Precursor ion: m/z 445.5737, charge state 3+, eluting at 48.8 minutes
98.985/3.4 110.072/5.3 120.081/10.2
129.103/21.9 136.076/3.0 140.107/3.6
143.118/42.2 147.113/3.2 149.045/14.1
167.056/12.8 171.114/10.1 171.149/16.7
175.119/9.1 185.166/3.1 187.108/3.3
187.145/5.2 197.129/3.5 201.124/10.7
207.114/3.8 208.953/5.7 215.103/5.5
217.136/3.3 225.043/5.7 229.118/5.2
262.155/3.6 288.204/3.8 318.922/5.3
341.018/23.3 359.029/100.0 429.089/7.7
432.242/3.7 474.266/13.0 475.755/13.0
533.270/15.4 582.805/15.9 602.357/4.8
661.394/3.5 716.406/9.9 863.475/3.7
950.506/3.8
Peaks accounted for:
120.081	Imm-F
143.118	a2
171.114	b2
175.119	y1
432.242	y7 2+
474.266	y4
475.755	y8 2+
533.270	y9 2+
582.805	y10 2+
602.357	y5
716.406	y6
863.475	y7
950.506	y8
Peptide: GLVDSFNKGLER (very strong)
Mods: none | Chemical formula: C58H95N17O19 | Error: +0.2 ppm | Explained intensity: 35% | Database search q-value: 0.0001 | Protein: Protein disulfide isomerase CRELD1 (CRELD1, Q96HD1) | Neutral mass: 1333.699 Da | Residues whose order the peaks leave open: G1-L2, G9-E11

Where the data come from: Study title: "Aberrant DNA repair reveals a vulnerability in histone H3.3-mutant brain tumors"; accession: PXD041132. Sampled organism(s): Homo sapiens. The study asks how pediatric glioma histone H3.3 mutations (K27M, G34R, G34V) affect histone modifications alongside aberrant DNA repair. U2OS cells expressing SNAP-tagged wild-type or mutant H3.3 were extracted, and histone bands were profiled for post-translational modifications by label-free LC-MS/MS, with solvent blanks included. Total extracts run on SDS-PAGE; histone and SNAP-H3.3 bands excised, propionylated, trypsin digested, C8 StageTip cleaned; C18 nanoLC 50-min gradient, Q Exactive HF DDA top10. Sample conditions: strain: U2OS; material: cells (histone gel bands from total extract). Enzymatic digestion was performed using trypsin. Recorded with HCD fragmentation (instrument: Q Exactive HF).